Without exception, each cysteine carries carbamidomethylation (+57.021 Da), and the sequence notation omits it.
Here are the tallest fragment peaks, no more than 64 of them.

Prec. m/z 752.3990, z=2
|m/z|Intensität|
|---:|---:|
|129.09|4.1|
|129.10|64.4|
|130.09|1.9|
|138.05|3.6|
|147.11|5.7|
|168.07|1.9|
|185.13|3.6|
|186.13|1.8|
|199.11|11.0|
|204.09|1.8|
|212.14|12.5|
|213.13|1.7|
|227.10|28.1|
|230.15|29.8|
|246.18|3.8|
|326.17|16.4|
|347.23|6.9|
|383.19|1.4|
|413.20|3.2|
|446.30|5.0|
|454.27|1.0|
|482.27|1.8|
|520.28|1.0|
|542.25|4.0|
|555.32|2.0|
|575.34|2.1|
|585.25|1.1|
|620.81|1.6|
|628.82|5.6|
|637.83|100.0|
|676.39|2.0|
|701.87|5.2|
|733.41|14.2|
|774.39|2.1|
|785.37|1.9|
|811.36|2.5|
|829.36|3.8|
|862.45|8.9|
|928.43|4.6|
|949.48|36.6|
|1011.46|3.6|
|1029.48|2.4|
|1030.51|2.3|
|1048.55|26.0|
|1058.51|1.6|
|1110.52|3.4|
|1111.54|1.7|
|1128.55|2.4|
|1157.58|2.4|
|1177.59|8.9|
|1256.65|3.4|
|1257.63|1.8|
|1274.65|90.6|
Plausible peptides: {"TKPEVSEGTEVTVK": "99%"}
Modified residues: none; Theoretical neutral mass: 1502.7828 Da; Explained intensity: 90%; Protein: Intercellular adhesion molecule 1 (ICAM1, P05362); Position in protein: 318-331; Species: Homo sapiens
Peak annotations: {"129.10": "y1-H2O", "130.09": "y1-NH3", "147.11": "y1", "199.11": "PE-CO internal", "212.14": "b2-H2O", "213.13": "b2-NH3", "227.10": "PE internal", "230.15": "b2", "246.18": "y2", "326.17": "PEV internal", "347.23": "y3", "413.20": "PEVS internal", "446.30": "y4", "542.25": "PEVSE internal", "555.32": "b5", "575.34": "y5", "620.81": "b12-H2O++", "628.82": "y12-H2O++", "637.83": "y12++", "676.39": "y6", "701.87": "y13++", "733.41": "y7", "862.45": "y8", "949.48": "y9", "1030.51": "a10", "1048.55": "y10", "1058.51": "b10", "1157.58": "b11", "1177.59": "y11", "1257.63": "y12-NH3", "1274.65": "y12"}

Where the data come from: Sample: Homo sapiens. Fragmentation | HCD.